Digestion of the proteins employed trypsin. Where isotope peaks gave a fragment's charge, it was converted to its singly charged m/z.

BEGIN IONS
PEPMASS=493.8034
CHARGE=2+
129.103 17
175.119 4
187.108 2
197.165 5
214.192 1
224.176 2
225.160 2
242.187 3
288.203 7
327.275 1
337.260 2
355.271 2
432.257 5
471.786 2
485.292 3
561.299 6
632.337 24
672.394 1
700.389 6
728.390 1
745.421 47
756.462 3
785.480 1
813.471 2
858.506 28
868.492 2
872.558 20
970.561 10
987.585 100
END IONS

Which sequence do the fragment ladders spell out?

At charge 2+, a precursor m/z of 493.8034 gives a neutral mass of 985.592 Da.

Series: y; read from: C-terminus; start: water plus a proton (19.018):
y1 175.119: +156.101 = R
y2 288.203: +113.084 = L/I
y4 432.257: +144.054 = a gap consistent with G + S
y5 561.299: +129.042 = E
y6 632.337: +71.038 = A
y7 745.421: +113.084 = L/I
y8 858.506: +113.085 = L/I
Delta mass, final y ion to intact peptide (MH+): 128.09 = K

b series | from N-terminus | start H+ (1.007):
b2 242.187: +241.180 = a gap consistent with K + L/I
b3 355.271: +113.084 = L/I

So far the sequence reads KLLAE[gap 144.054]LR, with masses in place of the unread parts. Read L as L or I.

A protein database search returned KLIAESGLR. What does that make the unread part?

Gap 144.054 -> SG (144.053)
Calculated mass 985.592 Da; observed 985.592 Da.

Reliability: confident, 99%
Peak identities: y1 at 175.119, y2 at 288.203, y4 at 432.257, y5 at 561.299, y6 at 632.337, y7 at 745.421, y8 at 858.506, b2 at 242.187, b3 at 355.271, y7-NH3 at 728.390, b2-H2O at 224.176, b2-NH3 at 225.160, b3-H2O at 337.260, a2 at 214.192, a3 at 327.275, prec-NH3(2+) at 485.292